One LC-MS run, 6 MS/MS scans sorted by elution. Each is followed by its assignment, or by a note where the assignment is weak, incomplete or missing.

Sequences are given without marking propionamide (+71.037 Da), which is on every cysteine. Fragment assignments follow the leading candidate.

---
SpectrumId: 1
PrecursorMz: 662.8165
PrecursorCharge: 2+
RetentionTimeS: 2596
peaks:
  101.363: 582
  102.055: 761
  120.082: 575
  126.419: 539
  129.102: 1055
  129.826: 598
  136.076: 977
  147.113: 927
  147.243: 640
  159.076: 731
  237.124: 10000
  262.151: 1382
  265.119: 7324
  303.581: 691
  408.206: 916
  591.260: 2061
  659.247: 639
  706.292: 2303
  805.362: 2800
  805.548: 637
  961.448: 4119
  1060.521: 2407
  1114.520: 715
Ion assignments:
147.11  y1 +K
591.26  y5
706.29  y6 +D
805.36  y7 +V
961.45  y9 +GV
1060.52  y10 +V
265.12  b2 +TY
129.10  y1-H2O
237.12  a2
102.06  imm E
136.08  imm Y
First choice: TYVGVVDGE(me)DEK
Posterior probability: 0.40
Alternatives: TYVGVVDGEDE(me)K, probability 0.40; TYVGVVDGED(me)EK, probability 0.05
Precursor neutral mass: 1323.618 Da

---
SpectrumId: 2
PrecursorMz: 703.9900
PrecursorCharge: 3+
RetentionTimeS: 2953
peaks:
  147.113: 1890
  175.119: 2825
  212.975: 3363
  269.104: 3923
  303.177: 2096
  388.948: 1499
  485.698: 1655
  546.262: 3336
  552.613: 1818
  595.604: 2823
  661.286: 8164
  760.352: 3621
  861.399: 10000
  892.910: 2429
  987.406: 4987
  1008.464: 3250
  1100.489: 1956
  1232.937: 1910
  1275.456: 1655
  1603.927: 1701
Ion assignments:
175.12  y1 +R
303.18  y3 +AG
546.26  y5 +NE
661.29  y6 +D
760.35  y7 +V
861.40  y8 +T
1008.46  y9 +F
269.10  b2 +MH
987.41  b9
1100.49  b10 +L
485.70  b9-NH3^2+
First choice: MHSPQTSAM(ox)LFTVDNEAGR selected as M+2
Posterior probability: 0.90
Molecular formula: C87H138N26O31S2
Precursor neutral mass: 2108.948 Da (M+2 peak)

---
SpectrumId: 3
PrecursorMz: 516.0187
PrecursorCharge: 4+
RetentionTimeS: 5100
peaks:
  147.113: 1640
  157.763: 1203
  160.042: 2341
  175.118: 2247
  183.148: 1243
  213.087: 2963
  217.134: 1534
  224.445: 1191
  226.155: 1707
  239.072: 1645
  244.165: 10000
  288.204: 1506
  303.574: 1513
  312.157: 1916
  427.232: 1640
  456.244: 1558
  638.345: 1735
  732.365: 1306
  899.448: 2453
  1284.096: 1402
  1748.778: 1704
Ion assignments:
147.11  y1 +K
244.17  y2 +P
456.24  y4 +PD
213.09  b2 +DP
312.16  b3 +V
638.35  b6 +VLN
899.45  b8 +FN
226.16  y2-H2O
First choice: DPVVLNFNPFISFNPDPK selected as M+1
Posterior probability: 0.90
Molecular formula: C98H142N22O27
Precursor neutral mass: 2060.046 Da (M+1 peak)

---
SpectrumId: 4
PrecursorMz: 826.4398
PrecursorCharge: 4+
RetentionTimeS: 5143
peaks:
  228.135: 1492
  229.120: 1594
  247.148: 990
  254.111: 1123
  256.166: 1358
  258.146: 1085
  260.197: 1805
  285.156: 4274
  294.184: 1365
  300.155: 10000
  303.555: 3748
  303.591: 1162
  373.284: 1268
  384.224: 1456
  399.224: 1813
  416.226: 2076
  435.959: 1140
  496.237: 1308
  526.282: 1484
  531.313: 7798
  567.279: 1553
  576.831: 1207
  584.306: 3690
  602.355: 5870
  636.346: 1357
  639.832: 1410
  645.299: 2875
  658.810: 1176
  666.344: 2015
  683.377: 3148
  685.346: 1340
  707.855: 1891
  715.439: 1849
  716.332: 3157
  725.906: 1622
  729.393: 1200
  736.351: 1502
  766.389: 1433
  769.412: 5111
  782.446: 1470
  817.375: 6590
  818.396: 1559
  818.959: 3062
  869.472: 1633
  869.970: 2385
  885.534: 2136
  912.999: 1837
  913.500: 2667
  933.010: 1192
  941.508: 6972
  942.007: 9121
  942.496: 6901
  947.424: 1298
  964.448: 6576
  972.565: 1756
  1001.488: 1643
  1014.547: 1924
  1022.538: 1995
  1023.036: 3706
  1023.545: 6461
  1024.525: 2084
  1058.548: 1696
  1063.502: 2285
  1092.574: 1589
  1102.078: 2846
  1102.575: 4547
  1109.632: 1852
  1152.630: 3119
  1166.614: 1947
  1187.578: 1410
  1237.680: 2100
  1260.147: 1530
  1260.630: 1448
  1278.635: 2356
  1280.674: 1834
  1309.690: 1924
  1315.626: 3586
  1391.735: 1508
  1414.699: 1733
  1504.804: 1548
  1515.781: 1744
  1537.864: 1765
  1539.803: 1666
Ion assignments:
260.20  y2 +LK
531.31  y5 +PSS
602.36  y6 +A
715.44  y7 +I
885.53  y9 +GL
972.57  y10 +S
1109.63  y11 +H
1237.68  y12 +Q
725.91  y14^2+ +NV
1537.86  y15 +S
769.41  y15^2+
818.96  y16^2+ +V
869.47  y17^2+ +T
913.00  y18^2+ +S
941.51  y19^2+ +G
1023.04  y20^2+ +Y
1058.55  y21^2+ +A
1102.08  y22^2+ +S
300.16  b3 +DAL
399.22  b4 +V
584.31  b6 +NA
683.38  b7 +V
782.45  b8 +V
933.01  y19-NH3^2+
496.24  b5-NH3
567.28  b6-NH3
666.34  b7-NH3
1166.61  b12-H2O
258.15  SGL internal
285.16  VNA internal
384.22  VNAV internal
869.97  y17^2+ iso1
913.50  y18^2+ iso1
942.01  y19^2+ iso1
1023.55  y20^2+ iso1
1102.58  y22^2+ iso1
First choice: DALVNAVVDSLSAYGSTVSNVQHSGLIAPSSLK selected as M+3
Posterior probability: 0.99
Molecular formula: C143H235N39O50
Precursor neutral mass: 3301.730 Da (M+3 peak)

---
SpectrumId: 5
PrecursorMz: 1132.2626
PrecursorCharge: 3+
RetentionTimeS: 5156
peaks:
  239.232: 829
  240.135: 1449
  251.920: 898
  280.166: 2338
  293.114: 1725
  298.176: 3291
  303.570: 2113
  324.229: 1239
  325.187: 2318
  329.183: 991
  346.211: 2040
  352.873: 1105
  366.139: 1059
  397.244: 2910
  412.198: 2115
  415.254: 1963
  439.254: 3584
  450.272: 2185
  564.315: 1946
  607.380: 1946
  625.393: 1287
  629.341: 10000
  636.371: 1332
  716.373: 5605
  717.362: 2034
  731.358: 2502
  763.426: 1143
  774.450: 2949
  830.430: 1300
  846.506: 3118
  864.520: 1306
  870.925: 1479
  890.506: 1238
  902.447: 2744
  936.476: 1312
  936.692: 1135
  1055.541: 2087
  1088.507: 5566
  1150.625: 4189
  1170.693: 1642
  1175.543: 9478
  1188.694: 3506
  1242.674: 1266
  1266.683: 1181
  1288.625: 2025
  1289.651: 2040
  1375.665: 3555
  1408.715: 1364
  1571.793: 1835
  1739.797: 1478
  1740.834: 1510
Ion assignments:
346.21  y3 +QAK
629.34  y5 +PW
716.37  y6 +S
902.45  y7 +W
1088.51  y9 +GE
1175.54  y10 +S
1288.63  y11 +I
1375.67  y12 +S
415.25  b4
625.39  b6 +PL
864.52  b9 +PAA
1188.69  b12 +PNI
329.18  y3-NH3
298.18  b3-H2O
397.24  b4-H2O
607.38  b6-H2O
846.51  b9-H2O
1170.69  b12-H2O
240.14  PAA internal
293.11  YE internal
324.23  IPI internal
325.19  PNI internal
412.20  PWQ internal
439.25  PIID internal
450.27  PLPAA internal
564.32  PAAPNI internal
731.36  PIIDYE internal
First choice: ITTVPLPAAPNIPIIDYEVSISGEWSPWQAK selected as M+2
Posterior probability: 0.90
Molecular formula: C159H242N36O46
Precursor neutral mass: 3393.766 Da (M+2 peak)

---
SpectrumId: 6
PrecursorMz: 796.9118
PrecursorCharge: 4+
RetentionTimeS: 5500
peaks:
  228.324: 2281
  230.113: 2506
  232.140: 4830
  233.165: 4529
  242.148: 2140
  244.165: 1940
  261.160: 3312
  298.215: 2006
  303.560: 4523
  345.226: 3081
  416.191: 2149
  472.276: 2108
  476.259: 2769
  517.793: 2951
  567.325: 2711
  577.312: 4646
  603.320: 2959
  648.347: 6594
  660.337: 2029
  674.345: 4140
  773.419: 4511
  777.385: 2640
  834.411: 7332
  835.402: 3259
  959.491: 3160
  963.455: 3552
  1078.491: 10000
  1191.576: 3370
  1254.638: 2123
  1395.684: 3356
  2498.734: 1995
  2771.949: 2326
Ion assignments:
232.14  y2 +GR
345.23  y3 +L
476.26  y4 +M
577.31  y5 +T
648.35  y6 +A
777.39  y7 +E
834.41  y8 +G
963.46  y9 +E
1078.49  y10 +D
1191.58  y11 +I
1395.68  y13 +GF
261.16  b2 +LF
603.32  b6
674.35  b7 +A
773.42  b8 +V
233.17  a2
230.11  QT internal
242.15  LQ internal
First choice: LFAEAAAVLQGFQTQVLGFIDEGEATMLGR selected as M+2
Posterior probability: 0.98
Molecular formula: C143H224N36O44S
Precursor neutral mass: 3183.618 Da (M+2 peak)

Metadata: Species of origin: Bos taurus. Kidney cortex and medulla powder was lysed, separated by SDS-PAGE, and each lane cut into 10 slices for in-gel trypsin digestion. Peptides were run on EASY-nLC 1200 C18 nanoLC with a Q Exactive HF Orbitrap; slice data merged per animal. Conditions of this sample: strain: German Holstein; material: kidney cortex and medulla; medium: total mixed ration, 15% crude protein. Protein digestion was performed with trypsin. Instrument of acquisition: Q Exactive HF.